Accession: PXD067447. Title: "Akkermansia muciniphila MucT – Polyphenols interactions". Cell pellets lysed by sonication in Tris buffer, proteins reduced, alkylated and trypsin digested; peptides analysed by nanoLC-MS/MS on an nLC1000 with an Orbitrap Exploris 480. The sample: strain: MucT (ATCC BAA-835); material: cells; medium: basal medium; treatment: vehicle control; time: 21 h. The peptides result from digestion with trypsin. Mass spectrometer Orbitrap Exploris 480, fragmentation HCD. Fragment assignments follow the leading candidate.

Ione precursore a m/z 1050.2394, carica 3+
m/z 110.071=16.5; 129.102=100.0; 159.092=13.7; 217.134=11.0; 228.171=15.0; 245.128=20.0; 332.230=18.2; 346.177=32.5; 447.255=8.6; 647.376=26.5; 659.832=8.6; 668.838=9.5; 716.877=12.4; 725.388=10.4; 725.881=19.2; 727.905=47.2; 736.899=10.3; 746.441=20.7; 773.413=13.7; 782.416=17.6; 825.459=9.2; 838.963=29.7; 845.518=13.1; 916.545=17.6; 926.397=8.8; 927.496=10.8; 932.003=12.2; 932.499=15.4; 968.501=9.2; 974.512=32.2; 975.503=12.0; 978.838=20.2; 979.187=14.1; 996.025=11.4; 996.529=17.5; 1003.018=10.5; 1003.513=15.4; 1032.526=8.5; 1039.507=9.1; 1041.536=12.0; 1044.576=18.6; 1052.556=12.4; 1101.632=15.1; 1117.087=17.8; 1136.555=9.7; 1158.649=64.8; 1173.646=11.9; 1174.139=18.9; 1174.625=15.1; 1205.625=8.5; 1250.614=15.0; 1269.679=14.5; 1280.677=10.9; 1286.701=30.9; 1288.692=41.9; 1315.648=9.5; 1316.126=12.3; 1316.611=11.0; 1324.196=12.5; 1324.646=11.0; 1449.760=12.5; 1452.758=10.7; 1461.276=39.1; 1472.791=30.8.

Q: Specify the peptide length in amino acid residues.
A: The peptide is 29 residues long.

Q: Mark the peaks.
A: 129.102 y1-18, 1158.649 y12, 727.905 y14-18^2, 1288.692 y24^2, 1461.276 y27^2, 346.177 internal-PFT, 974.512 y27^3, 1286.701 y13, 1472.791 y14, 838.963 b15^2, 647.376 y6, 746.441 y7, 245.128 internal-PF, 725.881 b13^2, 1044.576 precursor-17^3, 332.230 y3, 1117.087 b20^2, 782.416 b14^2, 916.545 y9, 996.529 b17^2 13C, 110.071 imm. H, 932.499 b16^2 13C, 1101.632 y11, 228.171 b2, 1250.614 b11, 1269.679 y13-17, 159.092 imm. W, 773.413 b14-18^2, 845.518 y8, 716.877 b13-18^2, 932.003 b16^2, 996.025 b17^2, 217.134 internal-PF-28, 1452.758 y27-17^2, 736.899 y14^2, 447.255 y4

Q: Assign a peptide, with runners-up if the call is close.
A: KVPFTPGAWHEISLLWQGGQAVVSLDGKK [99%]